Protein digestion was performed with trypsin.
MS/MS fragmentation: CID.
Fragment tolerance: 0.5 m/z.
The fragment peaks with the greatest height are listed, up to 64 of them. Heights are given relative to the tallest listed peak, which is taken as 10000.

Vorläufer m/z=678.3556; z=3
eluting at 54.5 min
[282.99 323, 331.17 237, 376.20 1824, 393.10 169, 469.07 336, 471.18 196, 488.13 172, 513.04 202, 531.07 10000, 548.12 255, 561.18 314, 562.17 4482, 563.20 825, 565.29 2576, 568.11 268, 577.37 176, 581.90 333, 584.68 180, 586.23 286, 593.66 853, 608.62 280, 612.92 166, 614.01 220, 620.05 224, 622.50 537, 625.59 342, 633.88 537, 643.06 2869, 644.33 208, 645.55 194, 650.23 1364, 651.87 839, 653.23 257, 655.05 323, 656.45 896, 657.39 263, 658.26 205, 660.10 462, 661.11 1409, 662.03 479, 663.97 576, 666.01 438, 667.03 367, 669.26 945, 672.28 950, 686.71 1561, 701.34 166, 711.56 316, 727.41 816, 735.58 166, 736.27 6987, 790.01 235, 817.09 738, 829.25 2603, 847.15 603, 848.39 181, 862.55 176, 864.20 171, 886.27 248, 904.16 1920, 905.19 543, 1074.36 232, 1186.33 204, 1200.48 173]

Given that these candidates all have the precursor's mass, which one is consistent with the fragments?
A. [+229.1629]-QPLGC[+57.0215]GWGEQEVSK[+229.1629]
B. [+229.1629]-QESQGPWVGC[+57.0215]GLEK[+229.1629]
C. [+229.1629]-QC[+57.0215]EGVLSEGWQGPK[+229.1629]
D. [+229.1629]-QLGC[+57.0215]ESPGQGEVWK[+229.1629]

D = [+229.1629]-QLGC[+57.0215]ESPGQGEVWK[+229.1629].

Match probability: 99%
Annotation: 331.17 is y3++ | 376.20 is y1 | 562.17 is y2 | 563.20 is y2 isotope | 565.29 is y8++ | 593.66 is b9++ | 608.62 is y9++ | 643.06 is y3-H2O | 661.11 is y3 | 662.03 is y3 isotope | 672.28 is precursor-H2O+++ | 686.71 is b11++ | 727.41 is b12-H2O++ | 736.27 is b12++ | 817.09 is b5 | 847.15 is y5 | 886.27 is b6-H2O | 904.16 is b6 | 905.19 is b6 isotope | 1186.33 is b9